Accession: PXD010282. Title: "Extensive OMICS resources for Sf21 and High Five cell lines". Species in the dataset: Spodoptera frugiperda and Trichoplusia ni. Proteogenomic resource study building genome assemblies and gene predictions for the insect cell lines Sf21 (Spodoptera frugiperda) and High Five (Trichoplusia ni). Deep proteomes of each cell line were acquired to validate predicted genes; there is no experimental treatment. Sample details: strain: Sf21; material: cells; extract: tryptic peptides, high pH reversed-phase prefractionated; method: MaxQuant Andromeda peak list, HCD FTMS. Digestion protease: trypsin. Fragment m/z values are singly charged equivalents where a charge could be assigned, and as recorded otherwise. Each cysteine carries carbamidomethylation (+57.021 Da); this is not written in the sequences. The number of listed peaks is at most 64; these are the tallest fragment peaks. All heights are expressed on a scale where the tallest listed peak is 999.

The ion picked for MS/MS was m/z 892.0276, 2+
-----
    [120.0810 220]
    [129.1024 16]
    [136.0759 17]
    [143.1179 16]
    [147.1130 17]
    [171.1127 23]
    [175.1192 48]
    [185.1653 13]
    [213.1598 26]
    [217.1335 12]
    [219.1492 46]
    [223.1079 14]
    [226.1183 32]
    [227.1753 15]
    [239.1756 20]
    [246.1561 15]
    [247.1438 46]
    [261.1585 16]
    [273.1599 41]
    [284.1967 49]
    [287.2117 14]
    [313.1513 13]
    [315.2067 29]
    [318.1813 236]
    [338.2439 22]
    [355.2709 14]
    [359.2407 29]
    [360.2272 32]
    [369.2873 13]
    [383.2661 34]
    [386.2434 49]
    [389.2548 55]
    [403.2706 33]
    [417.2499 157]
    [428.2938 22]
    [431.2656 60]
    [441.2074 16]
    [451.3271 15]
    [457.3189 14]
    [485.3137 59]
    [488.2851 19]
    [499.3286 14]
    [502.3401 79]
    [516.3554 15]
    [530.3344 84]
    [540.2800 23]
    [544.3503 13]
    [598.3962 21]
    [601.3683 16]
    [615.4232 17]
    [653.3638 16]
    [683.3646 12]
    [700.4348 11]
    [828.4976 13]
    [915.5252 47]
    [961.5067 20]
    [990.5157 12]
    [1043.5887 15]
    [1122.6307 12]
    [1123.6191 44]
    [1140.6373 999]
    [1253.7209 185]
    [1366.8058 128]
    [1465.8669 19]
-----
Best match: GLFVLLPQSQVIELAR
Match confidence: 99%
Molecular formula: C83H139N21O22; Precursor mass error: +0.2 ppm; Cleavages seen: 14 of 15
Explained peaks: y10 1140.6373, b3 318.1813, immonium F 120.0810, y11 1253.7209, b4 417.2499, y12 1366.8058, b5 530.3344, a5 502.3401, a4 389.2548, y1 175.1192, y8 915.5252, internal FV 247.1438, internal FV-CO 219.1492, y10-NH3 1123.6191, internal PQ 226.1183, internal LFV 360.2272, y3 359.2407, internal VL 213.1598, b2 171.1127, internal PQSQV 540.2800, y13 1465.8669, y4 488.2851, internal PQSQ 441.2074, internal PQSQVI 653.3638, internal LF 261.1585, a2 143.1179, y5 601.3683, internal LL 227.1753, y2 246.1561, y9 1043.5887, internal PQS 313.1513, internal VL-CO 185.1653, y7 828.4976, y10-H2O 1122.6307, y6 700.4348